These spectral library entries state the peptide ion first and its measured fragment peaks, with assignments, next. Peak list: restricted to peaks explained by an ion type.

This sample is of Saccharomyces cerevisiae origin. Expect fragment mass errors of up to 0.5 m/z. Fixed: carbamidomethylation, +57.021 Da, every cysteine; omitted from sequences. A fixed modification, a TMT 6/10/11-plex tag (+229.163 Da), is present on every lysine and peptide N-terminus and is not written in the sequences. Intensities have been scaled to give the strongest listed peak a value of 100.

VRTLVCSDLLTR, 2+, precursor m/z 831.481
502.30 73 y4
503.31 6 y4+i
637.48 16 b9²⁺
667.30 4 y11²⁺
693.99 16 b10²⁺
781.52 4 b5-NH3
798.39 8 b5
822.91 85 parent-H2O²⁺
864.32 4 y7
1076.51 4 y9
1143.59 7 b8-NH3
1159.73 8 y10-H2O
1160.62 100 b8
1177.64 11 y10
1469.86 7 b11-H2O
1487.76 6 b11
Match confidence: 99%

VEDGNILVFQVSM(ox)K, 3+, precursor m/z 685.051
376.25 36 y1
485.97 44 b7²⁺
492.85 15 y6²⁺
523.35 26 y2
535.37 76 b8²⁺
592.27 16 y3-H2O
608.96 40 b9²⁺
610.33 80 y3
611.39 12 y3+i
672.90 13 b10²⁺
709.38 32 y4
722.61 100 b11²⁺
732.06 6 y11-H2O²⁺
757.12 8 b12-H2O²⁺
766.05 22 b12²⁺
837.44 16 y5
839.64 11 b13²⁺
857.45 17 b6
970.48 21 b7
984.51 11 y6
1069.59 31 b8
1216.64 10 b9
Match confidence: 99%

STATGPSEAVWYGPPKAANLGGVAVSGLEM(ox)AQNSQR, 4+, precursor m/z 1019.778
390.14 21 y3
487.24 12 y4-NH3
504.21 40 y4
565.98 27 b10²⁺
632.28 36 y5
703.39 31 y6
847.64 16 y23³⁺
850.48 28 y7
979.46 33 y8
980.55 17 y8+i
1044.70 20 b16²⁺
1079.98 12 b17²⁺
1092.47 12 y9
1115.90 41 b18²⁺
1130.54 55 b10
1131.55 19 b10+i
1149.54 47 y10
1150.64 18 y10+i
1222.49 12 y22²⁺
1236.45 27 y11
1237.50 16 y11+i
1257.59 13 b21²⁺
1270.88 21 y23²⁺
1286.45 14 b22²⁺
1299.39 27 y24²⁺
1316.67 22 b11
1335.61 41 y12
1371.40 41 b24²⁺
1381.13 14 y25²⁺
1421.10 100 b25²⁺
1479.69 25 b12
1480.69 21 b12+i
1536.70 40 b13
1537.70 19 b13+i
1549.78 11 b28²⁺ or y28-H2O²⁺
Match confidence: 99%

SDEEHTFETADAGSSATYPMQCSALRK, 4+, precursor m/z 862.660
432.30 4 b2
464.78 8 b6²⁺
538.42 6 b7²⁺
561.29 5 b3
603.01 27 b8²⁺
653.54 14 b9²⁺
660.63 52 y9²⁺
689.07 13 b10²⁺
690.40 5 b4
742.25 43 y10²⁺
746.64 71 b11²⁺
782.17 71 b12²⁺
810.81 44 b13²⁺
827.22 4 b5
828.23 61 y12²⁺
854.01 18 b14²⁺
871.86 32 y13²⁺
888.65 21 b15-H2O²⁺
897.63 15 b15²⁺
906.11 5 y14-H2O²⁺
915.28 49 y14²⁺
933.16 15 b16²⁺
943.95 100 y15²⁺
978.83 15 y16²⁺
983.80 23 b17²⁺
1036.33 18 y17²⁺
1064.82 5 b18²⁺
1072.35 19 y18²⁺
1123.00 18 y19²⁺
1260.91 6 y21²⁺
Match confidence: 99%

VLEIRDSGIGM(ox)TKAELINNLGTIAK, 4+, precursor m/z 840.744
376.22 12 y1
447.30 43 y2
448.32 5 y2+i
560.35 19 y3
561.36 4 y3+i
571.34 22 b3
661.45 15 y4
692.59 14 b15³⁺
718.52 58 y5
719.46 15 y5+i
806.13 15 b18³⁺
881.77 100 b20³⁺
900.80 38 b21³⁺
913.16 13 y13-H2O²⁺
930.72 34 y22³⁺
934.53 44 b22³⁺
945.61 8 y7
972.19 46 b23³⁺
995.88 16 b24³⁺
1059.56 7 y8
Match confidence: 99%

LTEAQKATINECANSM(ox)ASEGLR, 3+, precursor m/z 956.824
600.99 2 b7²⁺
765.18 2 b10²⁺
829.55 2 b11²⁺
935.89 100 b13-H2O²⁺
Match confidence: 99%